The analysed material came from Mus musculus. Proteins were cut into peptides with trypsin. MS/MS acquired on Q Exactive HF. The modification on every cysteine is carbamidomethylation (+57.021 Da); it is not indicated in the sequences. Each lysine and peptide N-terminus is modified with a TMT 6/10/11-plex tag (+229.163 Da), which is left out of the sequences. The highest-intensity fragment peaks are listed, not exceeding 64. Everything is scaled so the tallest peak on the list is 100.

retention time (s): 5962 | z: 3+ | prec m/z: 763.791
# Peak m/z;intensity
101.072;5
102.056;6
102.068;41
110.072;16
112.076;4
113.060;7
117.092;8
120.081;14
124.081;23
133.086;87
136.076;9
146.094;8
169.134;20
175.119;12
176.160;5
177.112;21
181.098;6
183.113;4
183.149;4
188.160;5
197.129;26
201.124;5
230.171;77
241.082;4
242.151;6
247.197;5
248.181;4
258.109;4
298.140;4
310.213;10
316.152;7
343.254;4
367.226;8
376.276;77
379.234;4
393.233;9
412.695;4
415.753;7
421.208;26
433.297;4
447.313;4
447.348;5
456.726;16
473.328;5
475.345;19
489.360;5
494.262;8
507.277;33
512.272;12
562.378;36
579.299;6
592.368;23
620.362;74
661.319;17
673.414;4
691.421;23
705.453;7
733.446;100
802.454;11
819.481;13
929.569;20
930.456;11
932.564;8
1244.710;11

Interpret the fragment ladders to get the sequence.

At charge 3+, a precursor m/z of 763.791 gives a neutral mass of 2288.351 Da.

y series from the C-terminal end, starting value H2O + H+ (19.018):
y1 376.276: +357.258 = K(+229.16)
y2 475.345: +99.069 = V
y3 562.378: +87.033 = S
y4 691.421: +129.043 = E
y5 819.481: +128.060 = Q
y6 932.564: +113.083 = L/I
Last y ion to whole peptide (MH+): 1356.79 = an unread stretch

b series (read from the N-terminus; start 1.007, a proton):
b1 393.233: +392.226 = Y with the terminal +229.16
b2 507.277: +114.044 = N
b3 620.362: +113.085 = L/I
b4 733.446: +113.084 = L/I
b6 929.569: +196.123 = tentatively P + V, order unknown
b? 1244.710: +315.141 = tentatively E + W, order unknown

The complement of y 932.564 lies 113.09 from b 1244.710: L/I

These steps get as far as YNLL[196.123][315.141]LLQESVK, leaving the gaps open. L stands for leucine or isoleucine, which have the same mass.

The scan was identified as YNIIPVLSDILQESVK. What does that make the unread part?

PV weighs 196.121, for the gap of 196.123.
LSD weighs 315.143, for the gap of 315.141.
Total: 2288.340 Da calculated, 2288.351 Da from the precursor.

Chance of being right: 99%
Ion assignments: 101.072 is immonium Q, 102.056 is immonium E, 136.076 is immonium Y, 169.134 is internal PV-CO, 183.113 is internal LS-H2O, 197.129 is internal PV, 201.124 is internal LS, 230.171 is cleaved tag, 242.151 is internal LQ, 258.109 is internal QE, 298.140 is internal LSD-H2O, 310.213 is internal IPV, 316.152 is internal LSD, 376.276 is y1, 393.233 is b1, 475.345 is y2, 507.277 is b2, 512.272 is internal PVLSD, 562.378 is y3, 592.368 is a3, 620.362 is b3, 673.414 is y4-H2O, 691.421 is y4, 705.453 is a4, 733.446 is b4, 802.454 is y5-NH3, 819.481 is y5, 929.569 is b6, 932.564 is y6, 1244.710 is b9